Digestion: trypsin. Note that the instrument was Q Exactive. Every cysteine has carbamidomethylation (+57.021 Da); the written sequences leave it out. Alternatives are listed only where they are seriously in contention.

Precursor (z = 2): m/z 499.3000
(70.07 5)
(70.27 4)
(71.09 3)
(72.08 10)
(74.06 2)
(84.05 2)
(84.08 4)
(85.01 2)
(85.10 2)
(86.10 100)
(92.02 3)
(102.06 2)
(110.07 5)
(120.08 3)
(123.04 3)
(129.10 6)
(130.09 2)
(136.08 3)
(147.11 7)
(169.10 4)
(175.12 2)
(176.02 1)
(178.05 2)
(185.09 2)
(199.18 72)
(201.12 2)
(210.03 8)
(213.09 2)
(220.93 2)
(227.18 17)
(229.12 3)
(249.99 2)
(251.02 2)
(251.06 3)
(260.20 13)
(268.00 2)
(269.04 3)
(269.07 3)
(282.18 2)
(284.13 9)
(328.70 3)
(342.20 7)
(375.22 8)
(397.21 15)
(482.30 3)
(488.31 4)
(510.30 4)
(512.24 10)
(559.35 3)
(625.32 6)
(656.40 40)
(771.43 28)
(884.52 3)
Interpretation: LIDPAIDIK
Reliability: almost certain, 99%
Calculated monoisotopic mass: 996.5855 Da
Share of listed intensity explained: 80%
Bond coverage: 8 of 8
Measured neutral mass: 996.585 Da
Order taken from the database: none
Ions assigned:
(70.07 5) "imm. P"
(70.27 4) "n/a"
(71.09 3) "n/a"
(72.08 10) "n/a"
(74.06 2) "n/a"
(84.05 2) "n/a"
(84.08 4) "imm. K-17"
(85.01 2) "n/a"
(85.10 2) "n/a"
(86.10 100) "imm. L/I"
(92.02 3) "n/a"
(102.06 2) "n/a"
(110.07 5) "n/a"
(120.08 3) "n/a"
(123.04 3) "n/a"
(129.10 6) "y1-18"
(130.09 2) "y1-17"
(136.08 3) "n/a"
(147.11 7) "y1"
(169.10 4) "internal PA"
(175.12 2) "n/a"
(176.02 1) "n/a"
(178.05 2) "n/a"
(185.09 2) "internal DP-28"
(199.18 72) "a2"
(201.12 2) "internal ID-28"
(210.03 8) "n/a"
(213.09 2) "internal DP"
(220.93 2) "n/a"
(227.18 17) "b2"
(229.12 3) "internal ID"
(249.99 2) "n/a"
(251.02 2) "n/a"
(251.06 3) "n/a"
(260.20 13) "y2"
(268.00 2) "n/a"
(269.04 3) "n/a"
(269.07 3) "n/a"
(282.18 2) "internal PAI"
(284.13 9) "internal DPA"
(328.70 3) "y6^2+"
(342.20 7) "b3"
(375.22 8) "y3"
(397.21 15) "internal IDPA"
(482.30 3) "a5"
(488.31 4) "y4"
(510.30 4) "b5"
(512.24 10) "n/a"
(559.35 3) "y5"
(625.32 6) "n/a"
(656.40 40) "y6"
(771.43 28) "y7"
(884.52 3) "y8"